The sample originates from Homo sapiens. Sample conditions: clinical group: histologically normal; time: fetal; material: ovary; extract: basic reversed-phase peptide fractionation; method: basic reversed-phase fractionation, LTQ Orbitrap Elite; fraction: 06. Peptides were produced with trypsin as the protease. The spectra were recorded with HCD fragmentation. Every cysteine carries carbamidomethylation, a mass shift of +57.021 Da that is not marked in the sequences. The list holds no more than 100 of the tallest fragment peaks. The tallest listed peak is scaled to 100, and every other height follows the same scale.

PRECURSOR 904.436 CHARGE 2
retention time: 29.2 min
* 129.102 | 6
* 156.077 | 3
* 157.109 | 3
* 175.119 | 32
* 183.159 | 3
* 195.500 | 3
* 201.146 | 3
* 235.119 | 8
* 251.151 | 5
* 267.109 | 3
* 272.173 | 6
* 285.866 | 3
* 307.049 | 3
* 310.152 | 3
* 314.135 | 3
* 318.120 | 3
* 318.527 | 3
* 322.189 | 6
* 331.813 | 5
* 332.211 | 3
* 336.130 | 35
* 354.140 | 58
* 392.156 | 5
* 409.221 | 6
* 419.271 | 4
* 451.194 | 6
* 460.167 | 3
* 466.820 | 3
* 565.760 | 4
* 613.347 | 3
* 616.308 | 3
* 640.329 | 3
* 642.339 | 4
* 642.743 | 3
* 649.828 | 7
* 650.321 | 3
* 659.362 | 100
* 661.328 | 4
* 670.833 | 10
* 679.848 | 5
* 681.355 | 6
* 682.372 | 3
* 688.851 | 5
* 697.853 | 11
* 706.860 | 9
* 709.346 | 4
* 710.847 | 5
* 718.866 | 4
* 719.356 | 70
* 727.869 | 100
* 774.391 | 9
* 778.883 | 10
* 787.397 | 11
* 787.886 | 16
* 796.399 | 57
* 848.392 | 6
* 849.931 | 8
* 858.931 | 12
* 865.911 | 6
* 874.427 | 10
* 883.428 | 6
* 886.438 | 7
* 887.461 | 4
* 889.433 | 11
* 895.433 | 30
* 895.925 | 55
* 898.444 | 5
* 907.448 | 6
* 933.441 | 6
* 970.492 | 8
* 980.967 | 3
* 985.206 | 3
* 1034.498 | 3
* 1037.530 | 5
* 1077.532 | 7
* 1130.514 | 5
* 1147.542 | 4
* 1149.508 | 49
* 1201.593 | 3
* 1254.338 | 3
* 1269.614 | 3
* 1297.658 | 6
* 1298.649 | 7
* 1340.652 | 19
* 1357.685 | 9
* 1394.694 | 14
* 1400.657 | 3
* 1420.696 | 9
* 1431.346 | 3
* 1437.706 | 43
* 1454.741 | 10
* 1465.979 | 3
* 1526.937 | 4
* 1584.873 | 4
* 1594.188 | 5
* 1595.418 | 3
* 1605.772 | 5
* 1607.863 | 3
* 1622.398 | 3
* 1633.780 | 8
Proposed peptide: SEHPPLCGRDHLSFR (0.99)
PTMs: only the fixed ones
Formula: C77H118N26O23S
Calculated mass: 1806.8584 Da
Explained intensity: 70%
Taxon: Homo sapiens
Explained peaks: 157.11 y1-H2O, 175.12 y1, 235.12 int. HP, 251.15 int. HL, 267.11 int. EH, 322.19 y2, 336.13 b3-H2O, 354.14 b3, 409.22 y3, 451.19 b4, 565.76 y9-NH3++, 642.34 y5-NH3, 659.36 y5, 661.33 b6, 670.83 y11-NH3++, 681.36 int. PPLCGR, 718.87 y12-H2O++, 719.36 y12-NH3++, 727.87 y12++, 774.39 y6, 787.40 y13-H2O++, 787.89 y13-NH3++, 796.40 y13++, 895.43 prec-H2O++, 895.93 prec-NH3++, 970.49 y8-NH3, 1034.50 b9, 1130.51 y9-NH3, 1147.54 y9, 1149.51 b10, 1340.65 y11-NH3, 1357.69 y11, 1437.71 y12-NH3, 1454.74 y12